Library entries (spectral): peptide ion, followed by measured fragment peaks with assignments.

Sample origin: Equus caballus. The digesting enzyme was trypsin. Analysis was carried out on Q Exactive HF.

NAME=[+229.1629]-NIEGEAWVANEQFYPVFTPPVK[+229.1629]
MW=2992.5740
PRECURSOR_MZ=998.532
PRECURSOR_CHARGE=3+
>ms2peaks
(110.072,4)
(120.081,19) imm F
(136.076,7) imm Y
(159.092,27) imm W
(169.134,17) internal-PV-28
(171.113,3) internal-VA
(175.119,4)
(176.159,2)
(183.149,2)
(186.087,6) internal-AN
(188.160,2)
(197.128,17) internal-PV
(212.103,2)
(212.962,6)
(216.098,3) internal-NE-28
(226.082,2) internal-NE-18
(230.170,39) intact tag
(231.113,2) internal-FT-18
(233.128,2) internal-YP-28
(240.098,7) internal-EQ-18
(244.093,8) internal-NE
(248.181,3)
(249.123,2) internal-FT
(258.108,9) internal-EQ
(261.123,4) internal-YP
(264.158,3)
(276.134,3) internal-QF
(286.702,3) y3^2
(294.181,2) internal-PPV
(296.183,3)
(298.104,2)
(301.085,2)
(315.130,6) internal-ANE
(335.228,14) y4^2
(344.196,8) internal-PVF
(344.213,8) b1
(368.157,3)
(372.151,6) internal-NEQ
(376.276,30) y1
(402.133,4)
(414.196,3) internal-VANE
(427.234,3)
(429.303,3) a2
(433.298,4)
(443.188,3) internal-ANEQ
(445.245,5) internal-PVFT
(457.297,8) b2
(474.240,2)
(475.344,5) y2
(478.735,2)
(504.333,3)
(515.264,5)
(523.344,8)
(551.272,4)
(556.367,3)
(564.798,4)
(572.325,3)
(572.397,23) y3
(574.412,3)
(586.340,10) b3
(643.362,3) b4
(652.385,6)
(668.447,4)
(669.449,100) y4
(671.393,9)
(721.859,7)
(744.408,3) a5
(770.497,16) y5
(772.404,18) b5
(780.446,9)
(811.003,2)
(815.447,3) a6
(842.434,2)
(843.441,43) b6
(859.422,3)
(893.529,5)
(917.567,10) y6
(946.576,3)
(980.590,3)
(1001.526,7) a7
(1002.467,7)
(1021.585,3)
(1029.520,36) b7
(1073.541,2)
(1100.595,2) a8
(1101.533,6)
(1113.688,18) y8
(1122.635,2)
(1128.589,25) b8
(1199.627,13) b9
(1248.607,4)
(1263.743,2)
(1276.748,3) y9
(1313.665,4) b10
(1324.755,4)
(1325.760,5)
(1335.641,2)
(1442.710,5) b11
(1570.770,4) b12
(1717.842,2) b13
Probability: 99%

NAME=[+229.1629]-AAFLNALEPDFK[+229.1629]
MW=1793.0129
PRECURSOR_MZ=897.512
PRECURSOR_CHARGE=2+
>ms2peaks
(110.072,11)
(120.081,10) imm F
(136.076,3)
(155.082,2)
(157.133,2)
(158.092,2) internal-NA-28
(159.133,3)
(167.081,2)
(173.150,6)
(175.119,6)
(175.157,3)
(176.160,7)
(183.149,5)
(184.108,2)
(186.087,2) internal-NA
(186.153,4)
(188.160,9)
(197.128,2)
(211.144,3)
(212.103,4)
(213.087,4) internal-PD
(227.102,2) internal-EP
(228.134,3) internal-LN
(229.166,3)
(230.170,100) intact tag
(248.181,14)
(262.151,4)
(273.212,17) a1
(288.203,2)
(299.171,5) internal-LNA
(301.207,33) b1
(301.243,2)
(313.243,2)
(315.259,3)
(329.238,3)
(330.270,3)
(343.254,7)
(344.249,11) a2
(345.197,2)
(365.238,2)
(372.244,49) b2
(376.275,37) y1
(387.187,2)
(456.338,2)
(473.328,8)
(489.360,2)
(491.318,15) a3
(505.314,2)
(519.313,51) b3
(523.344,71) y2
(557.386,6)
(577.298,3)
(580.307,2)
(600.871,4)
(604.402,7) a4
(632.396,26) b4
(638.371,4) y3
(666.451,2)
(694.446,3)
(713.919,4)
(718.446,4) a5
(732.410,3)
(734.418,2)
(735.423,77) y4
(746.439,31) b5
(758.375,3)
(764.443,2)
(773.367,7)
(777.434,4)
(778.440,11)
(789.482,6) a6
(817.476,33) b6
(820.316,4)
(834.984,3)
(846.456,7) y5-18
(864.466,14) y5
(870.500,5)
(872.434,4)
(887.421,2)
(888.505,2) precursor-18^2
(889.002,5) precursor-17^2
(902.566,4) a7
(930.560,20) b7
(934.532,3)
(971.503,3)
(977.551,9) y6
(1031.610,4) a8
(1042.579,3) b8-17
(1048.588,7) y7
(1059.603,27) b8
(1145.612,2) y8-17
(1162.630,9) y8
(1271.683,6) b10
(1275.718,4) y9
(1422.786,2) y10
(1423.786,3) y10 13C
(1493.822,3) y11
(1619.874,2)
(1635.893,3)
(1636.896,8)
Probability: 99%